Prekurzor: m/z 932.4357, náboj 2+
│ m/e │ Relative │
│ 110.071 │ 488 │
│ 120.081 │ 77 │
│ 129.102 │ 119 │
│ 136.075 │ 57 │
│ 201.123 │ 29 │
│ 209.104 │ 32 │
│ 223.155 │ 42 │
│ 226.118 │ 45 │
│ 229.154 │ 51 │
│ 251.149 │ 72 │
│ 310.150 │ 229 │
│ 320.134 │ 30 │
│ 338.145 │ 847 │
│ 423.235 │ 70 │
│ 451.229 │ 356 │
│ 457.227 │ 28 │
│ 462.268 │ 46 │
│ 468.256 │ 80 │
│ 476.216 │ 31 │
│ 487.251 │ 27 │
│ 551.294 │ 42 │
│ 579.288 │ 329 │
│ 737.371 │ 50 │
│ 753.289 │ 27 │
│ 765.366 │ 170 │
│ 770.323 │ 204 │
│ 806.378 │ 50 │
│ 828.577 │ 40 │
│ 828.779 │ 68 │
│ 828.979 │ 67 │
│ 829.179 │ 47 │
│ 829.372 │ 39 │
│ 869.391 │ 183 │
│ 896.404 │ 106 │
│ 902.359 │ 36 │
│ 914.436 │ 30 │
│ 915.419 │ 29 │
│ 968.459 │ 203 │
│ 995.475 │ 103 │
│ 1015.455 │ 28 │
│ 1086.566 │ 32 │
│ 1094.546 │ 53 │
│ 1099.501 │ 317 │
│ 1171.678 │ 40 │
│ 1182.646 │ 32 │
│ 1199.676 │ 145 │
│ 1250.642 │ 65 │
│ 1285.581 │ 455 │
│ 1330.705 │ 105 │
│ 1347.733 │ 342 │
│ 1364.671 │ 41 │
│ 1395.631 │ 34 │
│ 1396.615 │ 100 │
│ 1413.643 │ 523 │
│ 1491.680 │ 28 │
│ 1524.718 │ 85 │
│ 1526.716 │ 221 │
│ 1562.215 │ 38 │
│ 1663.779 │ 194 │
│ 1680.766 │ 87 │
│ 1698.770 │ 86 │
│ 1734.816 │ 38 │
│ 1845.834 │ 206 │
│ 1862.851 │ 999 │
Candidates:
- [+42.0106]-SAHLQWMVVRNC[+57.0215]SSF (99%)
Theoretical neutral mass: 1862.8556 Da
Mass error: +0.7 ppm
Bond coverage: 13 of 14
Protein's organism: Mus musculus
Order taken from the database: N11-C12
Peak annotations:
b3+: 338.145
y11+: 1413.643
immonium H: 110.071
y10+: 1285.581
b4+: 451.229
b5+: 579.288
y9+: 1099.501
a3+: 310.150
y12+: 1526.716
y6+: 770.323
y8+: 968.459
y13+: 1663.779
y7+: 869.391
b6+: 765.366
b7+: 896.404
b8+: 995.475
y11-NH3+: 1396.615
b14-H2O+: 1680.766
b14+: 1698.770
b12+: 1524.718
immonium F: 120.081
HL internal: 251.149
a4+: 423.235
b10+: 1250.642
b9+: 1094.546
b13++: 806.378
a6+: 737.371
a5+: 551.294
HL-CO internal: 223.155
y14+: 1734.816
y11-H2O+: 1395.631
AH internal: 209.104
y8-NH3++: 476.216
b3-H2O+: 320.134
y6-NH3+: 753.289

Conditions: Species of origin: Mus musculus. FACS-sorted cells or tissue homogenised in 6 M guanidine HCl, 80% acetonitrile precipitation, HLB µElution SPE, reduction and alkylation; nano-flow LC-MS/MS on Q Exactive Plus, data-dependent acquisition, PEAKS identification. No digest: the peptides were measured without adding a protease.